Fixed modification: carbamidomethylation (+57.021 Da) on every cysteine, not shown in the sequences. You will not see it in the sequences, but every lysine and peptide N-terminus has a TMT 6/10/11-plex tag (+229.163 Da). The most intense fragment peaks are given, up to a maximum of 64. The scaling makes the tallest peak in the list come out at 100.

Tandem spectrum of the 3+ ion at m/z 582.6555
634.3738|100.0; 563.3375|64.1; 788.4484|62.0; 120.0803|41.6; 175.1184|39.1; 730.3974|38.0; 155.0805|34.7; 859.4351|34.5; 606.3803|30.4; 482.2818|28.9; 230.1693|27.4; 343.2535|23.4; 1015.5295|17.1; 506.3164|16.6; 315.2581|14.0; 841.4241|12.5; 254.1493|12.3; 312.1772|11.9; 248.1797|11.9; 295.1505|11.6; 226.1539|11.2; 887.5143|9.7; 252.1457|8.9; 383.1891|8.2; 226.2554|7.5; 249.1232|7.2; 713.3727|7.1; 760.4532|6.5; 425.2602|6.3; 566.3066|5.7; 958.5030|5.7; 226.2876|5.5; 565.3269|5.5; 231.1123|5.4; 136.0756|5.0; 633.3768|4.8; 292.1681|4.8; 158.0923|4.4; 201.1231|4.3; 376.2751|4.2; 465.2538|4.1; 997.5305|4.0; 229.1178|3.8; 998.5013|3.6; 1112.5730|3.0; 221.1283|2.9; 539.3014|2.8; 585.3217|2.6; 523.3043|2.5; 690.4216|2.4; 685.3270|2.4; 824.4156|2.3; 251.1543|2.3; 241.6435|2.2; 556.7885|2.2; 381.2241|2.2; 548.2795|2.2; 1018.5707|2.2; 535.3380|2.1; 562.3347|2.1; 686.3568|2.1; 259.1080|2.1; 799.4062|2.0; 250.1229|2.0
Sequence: IYGAPGVEFTGLHR (0.99)
Modifications: only the fixed ones
Explained intensity: 88%
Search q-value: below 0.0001
Residues the ladder does not order: none
What each peak is: [(175.1184, "y1"), (312.1772, "y2"), (425.2602, "y3"), (482.2818, "y4"), (241.6435, "y4++"), (292.1681, "y5++"), (730.3974, "y6"), (859.4351, "y7"), (958.5030, "y8"), (1015.5295, "y9"), (1112.5730, "y10"), (556.7885, "y10++"), (343.2535, "b1"), (506.3164, "b2"), (563.3375, "b3"), (634.3738, "b4"), (788.4484, "b6"), (887.5143, "b7"), (158.0923, "y1-NH3"), (295.1505, "y2-NH3"), (465.2538, "y4-NH3"), (566.3066, "y5-NH3"), (713.3727, "y6-NH3"), (841.4241, "y7-H2O"), (998.5013, "y9-NH3"), (548.2795, "y10-NH3++"), (315.2581, "a1"), (535.3380, "a3"), (606.3803, "a4"), (760.4532, "a6"), (155.0805, "internal-PG"), (201.1231, "internal-VE-CO"), (221.1283, "internal-FT-CO"), (229.1178, "internal-VE"), (231.1123, "internal-FT-H2O"), (249.1232, "internal-FT"), (254.1493, "internal-PGV"), (383.1891, "internal-PGVE"), (120.0803, "imm(F)"), (136.0756, "imm(Y)"), (230.1693, "intact tag")]

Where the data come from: Species: Homo sapiens. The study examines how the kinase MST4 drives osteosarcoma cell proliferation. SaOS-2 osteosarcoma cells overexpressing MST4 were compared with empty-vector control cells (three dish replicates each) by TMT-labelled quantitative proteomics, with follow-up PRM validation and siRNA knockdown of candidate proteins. Experimental condition: strain: SaOS-2; material: osteosarcoma cells; tmt mix: MST4 overexpression and empty vector control, three replicates each. The proteins were cleaved with trypsin. The instrument in this experiment was Orbitrap Fusion; ions were fragmented by HCD.